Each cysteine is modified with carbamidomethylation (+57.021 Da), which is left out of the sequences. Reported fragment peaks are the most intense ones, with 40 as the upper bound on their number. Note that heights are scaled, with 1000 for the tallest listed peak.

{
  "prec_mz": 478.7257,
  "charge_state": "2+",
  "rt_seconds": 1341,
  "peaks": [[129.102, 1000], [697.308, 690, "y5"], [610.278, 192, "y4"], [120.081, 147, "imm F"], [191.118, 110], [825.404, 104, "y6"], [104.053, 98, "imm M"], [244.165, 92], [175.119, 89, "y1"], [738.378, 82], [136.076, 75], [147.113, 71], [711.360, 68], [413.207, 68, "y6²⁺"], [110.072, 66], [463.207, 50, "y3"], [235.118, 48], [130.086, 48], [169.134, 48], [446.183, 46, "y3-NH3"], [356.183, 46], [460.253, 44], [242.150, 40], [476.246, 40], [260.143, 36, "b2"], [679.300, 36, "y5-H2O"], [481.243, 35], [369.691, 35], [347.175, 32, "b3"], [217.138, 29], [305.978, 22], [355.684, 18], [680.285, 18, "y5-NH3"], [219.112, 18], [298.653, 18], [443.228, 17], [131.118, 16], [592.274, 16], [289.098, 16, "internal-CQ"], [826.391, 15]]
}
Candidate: MKSFCQR
Estimated confidence: 0.99
Competing matches: -
Mods: only the fixed ones
Theoretical neutral mass: 955.4368 Da
Error: +0.1 ppm
Intensity explained: 43%
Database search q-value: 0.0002
Organism: Homo sapiens

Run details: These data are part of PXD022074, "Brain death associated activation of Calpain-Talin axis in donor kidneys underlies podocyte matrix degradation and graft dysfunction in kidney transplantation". Sample source (organism): Homo sapiens. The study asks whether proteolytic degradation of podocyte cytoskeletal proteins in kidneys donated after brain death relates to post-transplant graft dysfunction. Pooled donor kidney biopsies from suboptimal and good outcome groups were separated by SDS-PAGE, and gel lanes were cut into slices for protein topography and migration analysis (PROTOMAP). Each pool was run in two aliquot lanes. Sample conditions: run type: fraction series; material: kidney cortex biopsy, pooled; fraction: gel slice 12. Proteolysis: trypsin. The instrument in this experiment was Q Exactive HF.